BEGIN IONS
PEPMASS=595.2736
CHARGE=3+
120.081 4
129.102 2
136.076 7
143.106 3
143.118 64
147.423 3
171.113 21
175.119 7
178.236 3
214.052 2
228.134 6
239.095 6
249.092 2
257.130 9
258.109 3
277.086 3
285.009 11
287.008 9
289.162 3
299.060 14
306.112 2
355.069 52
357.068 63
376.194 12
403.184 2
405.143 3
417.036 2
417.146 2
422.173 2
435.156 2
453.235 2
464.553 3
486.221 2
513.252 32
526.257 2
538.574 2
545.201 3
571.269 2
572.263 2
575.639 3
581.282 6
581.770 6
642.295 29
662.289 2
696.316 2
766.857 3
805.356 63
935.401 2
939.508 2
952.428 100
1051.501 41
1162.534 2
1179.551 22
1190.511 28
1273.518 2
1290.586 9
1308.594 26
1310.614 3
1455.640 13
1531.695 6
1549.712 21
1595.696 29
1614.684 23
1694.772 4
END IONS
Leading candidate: AVGTM(ox)EQVFYEHSNR
Conf.: confident, 99%
Close rivals: nothing close
PTMs: oxidation on M5 | Error: -0.3 ppm | Intensity explained: 68% | From protein: Vacuolar protein sorting-associated protein 13 (LOC113507727, A0A7E5X254) | Location: 2191-2205 | Species: Trichoplusia ni
Assigned peaks:
y1 +R 175.119
y2 +N 289.162
y3 +S 376.194
y4 +H 513.252
y4^2+ 257.130
y5 +E 642.295
y6 +Y 805.356
y6^2+ 403.184
y7 +F 952.428
y8 +V 1051.501
y8^2+ 526.257
y9 +Q 1179.551
y10 +E 1308.594
y11 +M(ox) 1455.640
y13^3+ +GT 538.574
b2 +AV 171.113
b3 +G 228.134
y7-17 935.401
y9-17 1162.534
y9-18^2+ 581.282
y9-17^2+ 581.770
y10-18 1290.586
y13-64 1549.712
y13-18 1595.696
y14-18 1694.772
a2 143.118
internal TM(ox) 249.092
internal EQ 258.109
internal M(ox)E 277.086
internal GTM(ox) 306.112
internal M(ox)EQ 405.143
internal GTM(ox)E 435.156
F immonium 120.081
Y immonium 136.076

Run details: Species in the dataset: Spodoptera frugiperda and Trichoplusia ni. Conditions of this sample: strain: High Five; material: cells; extract: tryptic peptides, high pH reversed-phase prefractionated; method: MaxQuant Andromeda peak list, HCD FTMS. The proteins were cleaved with trypsin. Fragments with a clear isotope pattern were recalculated as singly charged ions.